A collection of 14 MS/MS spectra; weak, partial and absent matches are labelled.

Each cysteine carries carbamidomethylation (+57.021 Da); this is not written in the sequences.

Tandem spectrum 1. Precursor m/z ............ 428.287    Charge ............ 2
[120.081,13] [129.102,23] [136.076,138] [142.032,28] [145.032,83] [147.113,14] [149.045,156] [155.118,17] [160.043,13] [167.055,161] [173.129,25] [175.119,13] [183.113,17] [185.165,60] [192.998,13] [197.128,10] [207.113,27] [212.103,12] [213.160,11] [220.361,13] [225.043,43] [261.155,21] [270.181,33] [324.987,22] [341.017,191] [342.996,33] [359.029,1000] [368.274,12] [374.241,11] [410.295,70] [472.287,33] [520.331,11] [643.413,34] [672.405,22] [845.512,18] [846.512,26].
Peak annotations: y1-H2O 129.102; y1 147.113; a2 185.165; b2 213.160; y2 261.155; b3 270.181; y3 374.241; y6 643.413
Matches:
1) VLGVILNK (confidence 0.90)
Formula: C40H74N10O10; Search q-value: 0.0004

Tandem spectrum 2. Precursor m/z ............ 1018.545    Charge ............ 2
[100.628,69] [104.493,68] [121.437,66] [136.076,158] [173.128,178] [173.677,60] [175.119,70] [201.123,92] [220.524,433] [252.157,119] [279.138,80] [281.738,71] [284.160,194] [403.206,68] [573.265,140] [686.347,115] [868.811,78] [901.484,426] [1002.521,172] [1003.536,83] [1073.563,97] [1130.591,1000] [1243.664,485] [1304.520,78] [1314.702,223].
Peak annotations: imm(Y) 136.076; a2 173.128; y1 175.119; b2 201.123; b3-H2O 284.160; y7 901.484; y8 1002.521; y9 1073.563; y10 1130.591; y11 1243.664; y12 1314.702
Matches:
1) SLTYGSLALGATPWQTLTR (confidence 0.90)
Formula: C92H146N24O28; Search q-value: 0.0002

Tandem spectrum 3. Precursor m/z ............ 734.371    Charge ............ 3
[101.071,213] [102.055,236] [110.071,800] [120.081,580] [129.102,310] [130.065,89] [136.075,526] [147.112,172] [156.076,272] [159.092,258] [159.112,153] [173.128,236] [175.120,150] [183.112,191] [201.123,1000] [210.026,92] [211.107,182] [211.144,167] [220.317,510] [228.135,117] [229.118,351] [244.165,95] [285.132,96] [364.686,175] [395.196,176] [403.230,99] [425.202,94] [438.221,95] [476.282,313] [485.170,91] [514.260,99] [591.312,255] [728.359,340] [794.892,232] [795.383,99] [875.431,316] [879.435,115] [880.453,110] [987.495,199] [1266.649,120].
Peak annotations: a1 102.055; imm(H) 110.071; imm(F) 120.081; imm(Y) 136.075; y1 175.120; a2 201.123; b2-H2O 211.107; internal GGL 228.135; b2 229.118; internal FH 285.132; y6^2+ 364.686; b4-H2O 425.202; y7^2+ 438.221; y4 476.282; b5 514.260; y5 591.312; y6 728.359; y14^2+ 794.892; y7 875.431
Matches:
1) EVVDAVHSYGGLVFHDVTTR (confidence 0.90)
Formula: C98H149N27O31; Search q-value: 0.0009

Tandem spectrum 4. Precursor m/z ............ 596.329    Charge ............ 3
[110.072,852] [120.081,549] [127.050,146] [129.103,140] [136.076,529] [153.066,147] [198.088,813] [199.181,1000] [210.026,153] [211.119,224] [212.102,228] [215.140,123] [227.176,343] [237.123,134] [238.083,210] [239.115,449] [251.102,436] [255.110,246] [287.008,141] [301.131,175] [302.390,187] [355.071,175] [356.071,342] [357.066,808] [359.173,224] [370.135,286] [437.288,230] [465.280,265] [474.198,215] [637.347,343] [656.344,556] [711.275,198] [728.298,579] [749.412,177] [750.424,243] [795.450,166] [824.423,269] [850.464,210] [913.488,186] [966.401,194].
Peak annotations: imm(H) 110.072; imm(F) 120.081; y1-H2O 129.103; imm(Y) 136.076; b2 301.131; b5 656.344; y7 749.412; b7 824.423; y8 850.464
Matches:
1) HYILEPAITGDFAIVK (confidence 0.90)
Formula: C85H131N19O23; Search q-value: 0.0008

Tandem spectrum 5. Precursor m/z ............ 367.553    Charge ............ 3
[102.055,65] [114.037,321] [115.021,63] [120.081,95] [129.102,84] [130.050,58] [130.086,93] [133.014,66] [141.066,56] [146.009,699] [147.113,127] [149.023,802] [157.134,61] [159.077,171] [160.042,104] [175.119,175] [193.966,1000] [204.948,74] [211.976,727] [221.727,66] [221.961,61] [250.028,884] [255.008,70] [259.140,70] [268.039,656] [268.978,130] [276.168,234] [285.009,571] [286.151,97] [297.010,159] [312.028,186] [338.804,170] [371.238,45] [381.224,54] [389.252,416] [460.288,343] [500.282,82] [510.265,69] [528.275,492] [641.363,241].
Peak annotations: a1 102.055; y1 175.119; y2-NH3 259.140; y2 276.168; b2 286.151; a3 371.238; b3-H2O 381.224; y3 389.252; y4 460.288; a4 500.282; b4-H2O 510.265; b4 528.275; b5 641.363
Matches:
1) ERLELALTR (confidence 0.99)
Formula: C47H85N15O15; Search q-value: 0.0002

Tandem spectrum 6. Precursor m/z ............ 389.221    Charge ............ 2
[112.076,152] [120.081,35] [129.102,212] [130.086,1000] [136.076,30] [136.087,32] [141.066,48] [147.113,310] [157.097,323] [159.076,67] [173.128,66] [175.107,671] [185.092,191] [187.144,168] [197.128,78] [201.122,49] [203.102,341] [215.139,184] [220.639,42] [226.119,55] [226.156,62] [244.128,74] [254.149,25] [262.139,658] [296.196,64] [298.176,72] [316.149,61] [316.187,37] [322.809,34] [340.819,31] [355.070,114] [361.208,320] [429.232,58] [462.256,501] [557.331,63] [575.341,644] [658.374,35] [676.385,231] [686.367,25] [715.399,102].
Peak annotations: y1-H2O 129.102; y1-NH3 130.086; y1 147.113; internal TV-CO 173.128; a2 175.107; b2-H2O 185.092; internal TL-CO 187.144; internal TL-H2O 197.128; internal TV 201.122; b2 203.102; internal TL 215.139; y2-H2O 244.128; y2 262.139; b3-H2O 298.176; internal TVD 316.149; b3 316.187; y3 361.208; internal LTVD 429.232; y4 462.256; y5-H2O 557.331; y5 575.341; y6-H2O 658.374; y6 676.385
Matches:
1) TTLTVDK (confidence 0.99)
Formula: C33H60N8O13; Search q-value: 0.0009

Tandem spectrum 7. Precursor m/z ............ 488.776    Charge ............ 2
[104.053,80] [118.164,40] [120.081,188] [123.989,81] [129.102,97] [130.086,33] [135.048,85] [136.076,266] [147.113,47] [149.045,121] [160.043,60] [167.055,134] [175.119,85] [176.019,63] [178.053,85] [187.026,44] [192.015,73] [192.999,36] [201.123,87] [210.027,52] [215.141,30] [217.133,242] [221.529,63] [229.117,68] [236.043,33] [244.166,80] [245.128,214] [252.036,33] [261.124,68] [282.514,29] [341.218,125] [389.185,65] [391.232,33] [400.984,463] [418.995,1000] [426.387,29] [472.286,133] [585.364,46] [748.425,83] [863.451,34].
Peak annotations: imm(Y) 136.076; y1 175.119; a2 201.123; b2 229.117; y4 472.286; y5 585.364; y6 748.425; y7 863.451
Matches:
1) LDYLSPLR (confidence 0.99)
Formula: C45H73N11O13; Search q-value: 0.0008

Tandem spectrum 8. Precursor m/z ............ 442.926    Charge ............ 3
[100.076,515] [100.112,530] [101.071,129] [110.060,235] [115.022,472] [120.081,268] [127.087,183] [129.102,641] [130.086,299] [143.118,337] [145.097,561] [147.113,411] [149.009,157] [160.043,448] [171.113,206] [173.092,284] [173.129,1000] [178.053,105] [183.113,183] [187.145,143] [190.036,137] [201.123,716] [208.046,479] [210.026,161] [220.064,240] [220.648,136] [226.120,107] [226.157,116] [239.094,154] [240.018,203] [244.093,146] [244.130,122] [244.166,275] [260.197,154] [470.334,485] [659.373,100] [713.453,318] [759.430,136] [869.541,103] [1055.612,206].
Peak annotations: y1-H2O 129.102; y1-NH3 130.086; a2 145.097; y1 147.113; b2 173.092; y3^2+ 187.145; internal ADG 244.093; a3 244.166; y2 260.197; y4 470.334; y6 713.453; y8 869.541; y10 1055.612
Matches:
1) ATVADGVDKPLLK (confidence 0.99)
Formula: C59H103N15O19; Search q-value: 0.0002

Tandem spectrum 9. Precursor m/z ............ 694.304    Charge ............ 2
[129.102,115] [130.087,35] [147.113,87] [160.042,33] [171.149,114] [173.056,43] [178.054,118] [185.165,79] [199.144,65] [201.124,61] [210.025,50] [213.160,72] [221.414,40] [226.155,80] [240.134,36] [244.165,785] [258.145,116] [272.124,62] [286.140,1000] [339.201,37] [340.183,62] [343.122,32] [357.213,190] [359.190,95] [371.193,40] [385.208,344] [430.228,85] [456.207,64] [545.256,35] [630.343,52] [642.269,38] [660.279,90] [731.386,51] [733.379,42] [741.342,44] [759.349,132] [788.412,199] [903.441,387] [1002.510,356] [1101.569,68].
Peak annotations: y7 733.379
Matches:
1) MGGM(+15.99)DFSIADATR (confidence 0.40)
2) M(+15.99)GGMDFSIADATR (confidence 0.20)
3) anything else (confidence 0.40)
The peaks do not settle the modification site.

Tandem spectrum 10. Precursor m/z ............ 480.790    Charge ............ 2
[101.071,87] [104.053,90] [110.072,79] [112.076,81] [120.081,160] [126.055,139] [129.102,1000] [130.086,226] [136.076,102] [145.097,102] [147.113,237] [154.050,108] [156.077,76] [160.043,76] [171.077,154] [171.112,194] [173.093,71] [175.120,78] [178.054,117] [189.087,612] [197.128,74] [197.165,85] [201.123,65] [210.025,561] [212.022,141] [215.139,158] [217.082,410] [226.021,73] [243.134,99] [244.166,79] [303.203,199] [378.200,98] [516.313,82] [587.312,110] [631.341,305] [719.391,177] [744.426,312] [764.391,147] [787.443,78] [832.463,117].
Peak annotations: y1-H2O 129.102; y1-NH3 130.086; y1 147.113; y4 378.200; y7 719.391; y8 832.463
Matches:
1) KIELVGSSK (confidence 0.90)
Formula: C42H77N11O14; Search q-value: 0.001

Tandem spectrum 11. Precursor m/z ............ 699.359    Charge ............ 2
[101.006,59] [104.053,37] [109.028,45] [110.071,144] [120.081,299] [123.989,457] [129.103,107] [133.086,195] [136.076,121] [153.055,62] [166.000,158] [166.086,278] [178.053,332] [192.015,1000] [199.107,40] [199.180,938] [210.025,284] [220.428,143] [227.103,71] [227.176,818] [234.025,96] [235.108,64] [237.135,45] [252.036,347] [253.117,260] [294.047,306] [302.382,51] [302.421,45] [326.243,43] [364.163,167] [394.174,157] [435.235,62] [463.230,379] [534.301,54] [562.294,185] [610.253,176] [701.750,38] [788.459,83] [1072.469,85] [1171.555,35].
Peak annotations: imm(M) 104.053; imm(H) 110.071; imm(F) 120.081; y1 166.086; a2 199.180; b2 227.176; y2-H2O 235.108; y2 253.117; b3 326.243; internal PEH 364.163; internal VPEH 463.230; y5 610.253; b7 788.459; y9 1072.469; y10 1171.555
Matches:
1) LIVPEHVPEMSF (confidence 0.90)
Formula: C65H100N14O18S; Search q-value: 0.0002

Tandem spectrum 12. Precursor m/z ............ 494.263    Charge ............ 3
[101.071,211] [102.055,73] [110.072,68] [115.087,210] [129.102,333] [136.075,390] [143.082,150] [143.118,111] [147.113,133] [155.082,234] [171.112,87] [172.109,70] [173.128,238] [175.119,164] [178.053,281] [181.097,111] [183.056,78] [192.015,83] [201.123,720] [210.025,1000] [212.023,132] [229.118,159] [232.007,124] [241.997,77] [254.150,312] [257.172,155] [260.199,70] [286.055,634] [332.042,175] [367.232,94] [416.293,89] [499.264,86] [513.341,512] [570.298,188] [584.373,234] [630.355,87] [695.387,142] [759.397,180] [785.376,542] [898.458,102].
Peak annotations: imm(Q) 101.071; imm(E) 102.055; imm(H) 110.072; a2 115.087; y1-H2O 129.102; b2 143.082; y1 147.113; y5 499.264; b6 570.298
Matches:
1) AAQAVELDLASHAGK (confidence 0.90)
Formula: C63H105N19O22; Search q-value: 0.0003

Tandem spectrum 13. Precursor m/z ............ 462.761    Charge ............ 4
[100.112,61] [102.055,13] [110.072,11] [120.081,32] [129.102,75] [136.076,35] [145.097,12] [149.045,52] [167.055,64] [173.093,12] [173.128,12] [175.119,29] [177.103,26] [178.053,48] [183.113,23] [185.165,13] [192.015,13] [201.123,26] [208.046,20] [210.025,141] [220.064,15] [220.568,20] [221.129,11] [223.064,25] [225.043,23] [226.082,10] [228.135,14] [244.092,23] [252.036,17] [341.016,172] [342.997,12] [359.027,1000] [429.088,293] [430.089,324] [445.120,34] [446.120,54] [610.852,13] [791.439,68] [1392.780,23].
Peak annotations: imm(E) 102.055; imm(Y) 136.076; y1 175.119; b2 228.135; y10^2+ 610.852; y6 791.439; y12 1392.780
Matches:
1) INEVTATTVKPIKYDR (confidence 0.90)
Formula: C82H138N22O26; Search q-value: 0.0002

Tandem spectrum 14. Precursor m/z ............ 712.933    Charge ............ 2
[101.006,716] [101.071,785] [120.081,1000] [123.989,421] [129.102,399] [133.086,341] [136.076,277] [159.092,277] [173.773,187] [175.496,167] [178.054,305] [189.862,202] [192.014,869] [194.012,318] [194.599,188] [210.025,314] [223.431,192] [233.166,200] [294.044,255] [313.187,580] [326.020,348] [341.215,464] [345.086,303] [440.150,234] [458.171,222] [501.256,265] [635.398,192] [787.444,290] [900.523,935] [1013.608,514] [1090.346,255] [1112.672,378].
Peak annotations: imm(Q) 101.071; b3 313.187; internal QVL 341.215; y7 787.444; y8 900.523; y9 1013.608; y10 1112.672
Matches:
1) LAQVLINLLSNAR (confidence 0.90)
Formula: C63H113N19O18; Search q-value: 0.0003

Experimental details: Proteins were subjected to digestion with trypsin. Measurements were performed with Orbitrap Fusion as the instrument. Fragment m/z values are singly charged equivalents where a charge could be assigned, and as recorded otherwise.